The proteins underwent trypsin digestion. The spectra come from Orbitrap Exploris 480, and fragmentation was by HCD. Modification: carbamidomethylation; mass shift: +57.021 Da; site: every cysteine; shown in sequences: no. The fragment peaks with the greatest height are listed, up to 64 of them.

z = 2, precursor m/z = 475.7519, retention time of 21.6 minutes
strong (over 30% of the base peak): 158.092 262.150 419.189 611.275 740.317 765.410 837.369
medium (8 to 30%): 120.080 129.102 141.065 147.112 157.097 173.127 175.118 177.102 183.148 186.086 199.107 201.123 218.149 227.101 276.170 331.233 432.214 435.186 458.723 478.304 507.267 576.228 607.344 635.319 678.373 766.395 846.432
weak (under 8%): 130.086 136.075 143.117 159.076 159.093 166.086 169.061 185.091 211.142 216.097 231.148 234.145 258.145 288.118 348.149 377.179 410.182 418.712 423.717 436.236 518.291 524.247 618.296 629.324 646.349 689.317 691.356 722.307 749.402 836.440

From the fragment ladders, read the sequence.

The precursor at m/z 475.7519, charge 2+, has a neutral mass of 949.489 Da.

y ladder, read from the C-terminal end, beginning with water plus a proton (19.018):
y1 147.112: +128.094 = K
y2 218.149: +71.037 = A
y3 331.233: +113.084 = L/I
y4 478.304: +147.071 = F
y5 607.344: +129.040 = E
y6 678.373: +71.029 = A
y7 765.410: +87.037 = S
y8 836.440: +71.030 = A
Delta mass, final y ion to intact peptide (MH+): 114.06 = N

The peptide NASAEFIAK is the match, with a theoretical mass of 949.487 Da. The steps do not tell L from I, so the letters chosen there are not shown by the ladders.

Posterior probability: 99%
Peak identities:
imm F: 120.080
y1-H2O: 129.102
y1-NH3: 130.086
y1: 147.112
a2: 158.092
a2 iso1: 159.093
b2-NH3: 169.061
b2: 186.086
y2-NH3: 201.123
y2: 218.149
internal-SAE: 288.118
y3: 331.233
internal-SAEF: 435.186
y4: 478.304
y5: 607.344
y6: 678.373
y7: 765.410
y8: 836.440